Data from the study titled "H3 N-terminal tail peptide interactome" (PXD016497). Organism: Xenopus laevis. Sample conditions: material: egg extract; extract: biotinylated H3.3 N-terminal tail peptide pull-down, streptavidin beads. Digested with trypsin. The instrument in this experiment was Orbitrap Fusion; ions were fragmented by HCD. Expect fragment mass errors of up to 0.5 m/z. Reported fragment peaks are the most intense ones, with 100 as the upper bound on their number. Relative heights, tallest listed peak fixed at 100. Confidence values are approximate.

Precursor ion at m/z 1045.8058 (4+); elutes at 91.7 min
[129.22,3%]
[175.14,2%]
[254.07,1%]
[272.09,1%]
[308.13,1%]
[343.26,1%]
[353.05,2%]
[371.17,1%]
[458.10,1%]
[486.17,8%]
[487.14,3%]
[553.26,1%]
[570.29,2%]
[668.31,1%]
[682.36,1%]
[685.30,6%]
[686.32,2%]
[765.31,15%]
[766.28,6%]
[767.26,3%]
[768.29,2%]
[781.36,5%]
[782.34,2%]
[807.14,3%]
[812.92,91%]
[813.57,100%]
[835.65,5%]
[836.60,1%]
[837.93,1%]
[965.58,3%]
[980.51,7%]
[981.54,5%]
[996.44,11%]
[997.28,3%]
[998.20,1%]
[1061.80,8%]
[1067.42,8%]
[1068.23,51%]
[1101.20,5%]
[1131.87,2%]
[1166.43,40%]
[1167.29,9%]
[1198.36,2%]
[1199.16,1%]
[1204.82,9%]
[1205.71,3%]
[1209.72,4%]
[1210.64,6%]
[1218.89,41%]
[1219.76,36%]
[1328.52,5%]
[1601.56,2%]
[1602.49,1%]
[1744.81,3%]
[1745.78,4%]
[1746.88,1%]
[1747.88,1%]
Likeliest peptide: AKPSSVDPVVPPIPMNDPPPGFRDILLREGPEGFAQAIR
Certainty: 90%
Could also be: none
PTMs: none | Matched intensity: 44% | Cleavages seen: 6 of 38 | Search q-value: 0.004 | Order not fixed by the main ion series: A1-V6, P8-V10, P11-D17, P18-D24, I25-I38
Assigned peaks: 175.14 y1, 570.29 b6, 685.30 b7, 686.32 b7 13C, 765.31 b8-NH3, 766.28 b8-NH3 13C, 812.92 y22+++, 835.65 y15++, 980.51 b10, 981.54 b10 13C, 1061.80 y29-H2O+++, 1166.43 y32+++, 1209.72 y22-H2O++, 1218.89 y22++, 1744.81 b17, 1745.78 b17 13C